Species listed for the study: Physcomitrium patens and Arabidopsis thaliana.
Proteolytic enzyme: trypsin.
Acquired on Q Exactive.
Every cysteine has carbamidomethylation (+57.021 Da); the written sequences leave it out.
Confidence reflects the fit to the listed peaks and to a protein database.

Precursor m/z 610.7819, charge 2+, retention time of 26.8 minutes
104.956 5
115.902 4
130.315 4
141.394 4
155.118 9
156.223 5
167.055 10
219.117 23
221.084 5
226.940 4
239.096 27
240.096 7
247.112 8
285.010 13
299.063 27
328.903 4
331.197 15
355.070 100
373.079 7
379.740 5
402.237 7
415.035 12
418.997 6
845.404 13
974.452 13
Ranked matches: {"M(+15.99)VEGNSGQAPSK": 0.90}
Molecular formula: C48H81N15O20S; Share of listed intensity explained: 23%; Bonds covered: 4 of 11; Protein: Uncharacterized protein (LOC112276039, A0A2K1IK79); Protein's organism: Physcomitrium patens; Neutral mass: 1219.549 Da
Peak identities:
219.117  a2
247.112  b2
331.197  y3
402.237  y4
845.404  y9
974.452  y10